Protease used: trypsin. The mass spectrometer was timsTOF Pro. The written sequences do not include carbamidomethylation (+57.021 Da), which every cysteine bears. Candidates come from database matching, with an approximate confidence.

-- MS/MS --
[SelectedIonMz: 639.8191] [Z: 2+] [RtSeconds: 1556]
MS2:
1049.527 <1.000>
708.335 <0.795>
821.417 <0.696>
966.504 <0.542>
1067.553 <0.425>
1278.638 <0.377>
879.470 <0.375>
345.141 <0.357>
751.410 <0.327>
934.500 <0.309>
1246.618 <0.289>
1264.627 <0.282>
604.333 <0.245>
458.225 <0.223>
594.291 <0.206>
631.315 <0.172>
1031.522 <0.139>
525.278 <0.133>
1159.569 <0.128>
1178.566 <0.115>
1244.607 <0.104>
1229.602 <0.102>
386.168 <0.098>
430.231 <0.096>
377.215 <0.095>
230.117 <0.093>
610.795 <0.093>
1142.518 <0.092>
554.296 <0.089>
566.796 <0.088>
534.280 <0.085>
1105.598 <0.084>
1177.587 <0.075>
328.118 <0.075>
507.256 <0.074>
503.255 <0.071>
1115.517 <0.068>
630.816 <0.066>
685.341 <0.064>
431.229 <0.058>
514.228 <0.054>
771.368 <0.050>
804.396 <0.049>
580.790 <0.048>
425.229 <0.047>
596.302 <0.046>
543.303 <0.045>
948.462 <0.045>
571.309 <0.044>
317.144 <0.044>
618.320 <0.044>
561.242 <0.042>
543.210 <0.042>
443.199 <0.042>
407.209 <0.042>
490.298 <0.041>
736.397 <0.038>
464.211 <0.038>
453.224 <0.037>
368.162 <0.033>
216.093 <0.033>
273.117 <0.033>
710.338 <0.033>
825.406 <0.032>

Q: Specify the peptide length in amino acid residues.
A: 11 residues long.

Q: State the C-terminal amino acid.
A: Lysine, i.e. K.

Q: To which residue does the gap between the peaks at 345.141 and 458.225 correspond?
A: The match is leucine or isoleucine (L/I): gap 113.084, residue mass 113.084.

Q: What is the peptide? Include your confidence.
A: TQDLLNSCTVK
Probability correct: 0.99

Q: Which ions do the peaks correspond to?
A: y4 (507.256) | y5 (594.291) | y6 (708.335) | y7 (821.417) | y8 (934.500) | y9 (1049.527) | y10 (1177.587) | b2 (230.117) | b3 (345.141) | b4 (458.225) | b5 (571.309) | y7-NH3 (804.396) | y9-H2O (1031.522) | y10-H2O (1159.569) | y10-NH3++ (580.790) | b3-NH3 (328.118) | a3 (317.144) | a4 (430.231) | parent-H2O++ (630.816) | parent-NH3++ (631.315) | parent (1278.638)

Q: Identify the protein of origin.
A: Chemotaxis protein MotB (SAMN05444388_11065, A0A1M5SNU0), residues 33 to 43 (other genes whose proteins hold it: 1).

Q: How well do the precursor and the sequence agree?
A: Compared with the calculated m/z (639.8216), the error amounts to -3.8 ppm.